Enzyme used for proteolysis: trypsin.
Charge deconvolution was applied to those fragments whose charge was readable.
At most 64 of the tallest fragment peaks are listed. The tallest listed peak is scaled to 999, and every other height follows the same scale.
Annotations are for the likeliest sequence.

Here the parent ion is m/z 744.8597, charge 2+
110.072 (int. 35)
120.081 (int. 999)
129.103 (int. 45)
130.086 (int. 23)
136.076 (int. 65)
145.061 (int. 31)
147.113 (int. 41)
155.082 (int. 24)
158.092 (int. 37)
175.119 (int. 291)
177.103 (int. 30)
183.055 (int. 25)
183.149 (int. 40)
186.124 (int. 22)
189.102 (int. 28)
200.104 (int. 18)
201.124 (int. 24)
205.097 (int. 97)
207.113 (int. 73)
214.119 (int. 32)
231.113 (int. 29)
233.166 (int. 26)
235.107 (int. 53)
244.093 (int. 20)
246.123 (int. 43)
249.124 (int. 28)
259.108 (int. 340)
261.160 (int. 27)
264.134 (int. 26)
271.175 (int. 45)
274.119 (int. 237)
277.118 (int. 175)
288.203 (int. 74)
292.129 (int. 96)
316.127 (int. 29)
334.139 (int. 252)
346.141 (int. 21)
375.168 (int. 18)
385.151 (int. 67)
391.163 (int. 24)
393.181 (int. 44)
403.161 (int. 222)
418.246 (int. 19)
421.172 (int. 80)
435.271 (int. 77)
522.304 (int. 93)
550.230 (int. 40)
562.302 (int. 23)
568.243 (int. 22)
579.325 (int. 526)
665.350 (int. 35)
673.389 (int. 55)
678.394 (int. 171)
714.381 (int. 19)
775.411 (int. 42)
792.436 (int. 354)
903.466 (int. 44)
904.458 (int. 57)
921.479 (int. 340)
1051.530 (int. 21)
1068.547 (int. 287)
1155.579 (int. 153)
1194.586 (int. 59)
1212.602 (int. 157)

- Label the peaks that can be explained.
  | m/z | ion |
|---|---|
| 175.119 | y(1)+ |
| 288.203 | y(2)+ |
| 435.271 | y(3)+ |
| 522.304 | y(4)+ |
| 579.325 | y(5)+ |
| 678.394 | y(6)+ |
| 792.436 | y(7)+ |
| 921.479 | y(8)+ |
| 1068.547 | y(9)+ |
| 1155.579 | y(10)+ |
| 1212.602 | y(11)+ |
| 277.118 | b(2)+ |
| 334.139 | b(3)+ |
| 421.172 | b(4)+ |
| 568.243 | b(5)+ |
| 158.092 | y(1)-NH3+ |
| 271.175 | y(2)-NH3+ |
| 418.246 | y(3)-NH3+ |
| 562.302 | y(5)-NH3+ |
| 775.411 | y(7)-NH3+ |
| 903.466 | y(8)-H2O+ |
| 904.458 | y(8)-NH3+ |
| 1051.530 | y(9)-NH3+ |
| 1194.586 | y(11)-H2O+ |
| 259.108 | b(2)-H2O+ |
| 316.127 | b(3)-H2O+ |
| 403.161 | b(4)-H2O+ |
| 550.230 | b(5)-H2O+ |
| 249.124 | a(2)+ |
| 145.061 | int. GS |
| 177.103 | int. FG-CO |
| 186.124 | int. NV-CO |
| 205.097 | int. FG |
| 207.113 | int. SF-CO |
| 214.119 | int. NV |
| 233.166 | int. FI-CO |
| 235.107 | int. SF |
| 244.093 | int. EN |
| 261.160 | int. FI |
| 274.119 | int. FGS-H2O |
| 292.129 | int. FGS |
| 391.163 | int. FEN |
| 120.081 | imm. F |

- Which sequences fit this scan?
  (+42.01)-SFGSFENVGSFIR - 0.99

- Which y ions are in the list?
  y1, y2, y3, y4, y5, y6, y7, y8, y9, y10 and y11.

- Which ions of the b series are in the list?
  b2, b3, b4 and b5.

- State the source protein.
  Heparan-alpha-glucosaminide N-acetyltransferase isoform X1 (LOC118277111, A0A9R0DS52, Spodoptera frugiperda), residues 2 to 14; number of other genes with the same peptide: 2.

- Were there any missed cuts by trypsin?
  None were missed.